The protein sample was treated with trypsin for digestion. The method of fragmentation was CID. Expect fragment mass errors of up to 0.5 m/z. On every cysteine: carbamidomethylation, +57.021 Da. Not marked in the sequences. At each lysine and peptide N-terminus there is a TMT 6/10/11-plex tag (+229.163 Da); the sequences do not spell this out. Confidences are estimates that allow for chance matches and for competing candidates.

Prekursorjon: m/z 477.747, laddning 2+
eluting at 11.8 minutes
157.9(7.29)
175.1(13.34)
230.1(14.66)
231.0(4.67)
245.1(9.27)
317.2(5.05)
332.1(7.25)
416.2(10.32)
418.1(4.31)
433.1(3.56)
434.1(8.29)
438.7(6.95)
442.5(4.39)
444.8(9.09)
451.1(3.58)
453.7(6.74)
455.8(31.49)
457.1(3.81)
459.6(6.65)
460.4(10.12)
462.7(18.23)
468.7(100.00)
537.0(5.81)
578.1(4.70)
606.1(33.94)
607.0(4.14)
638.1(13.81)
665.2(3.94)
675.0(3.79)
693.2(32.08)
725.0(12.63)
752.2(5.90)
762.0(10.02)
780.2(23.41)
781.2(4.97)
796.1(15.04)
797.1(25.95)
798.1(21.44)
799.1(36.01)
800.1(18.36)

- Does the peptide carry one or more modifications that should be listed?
  None to report.

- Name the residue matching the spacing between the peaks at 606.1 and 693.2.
  The gap equals 87.1 and corresponds to serine (S), which has a residue mass of 87.0.

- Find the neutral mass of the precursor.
  953.479 Da, obtained as 2 × (m/z − 1.00728).

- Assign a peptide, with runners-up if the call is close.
  STGMSSR, 95%

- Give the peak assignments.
  175.1 -> y1; 537.0 -> y5; 638.1 -> y6; 317.2 -> b1; 418.1 -> b2; 606.1 -> b4; 693.2 -> b5; 780.2 -> b6; 157.9 -> y1-NH3; 457.1 -> b3-H2O; 665.2 -> a5; 752.2 -> a6; 468.7 -> prec-H2O++; 607.0 -> b4 13C; 781.2 -> b6 13C

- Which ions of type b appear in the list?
  b1, b2, b4, b5 and b6.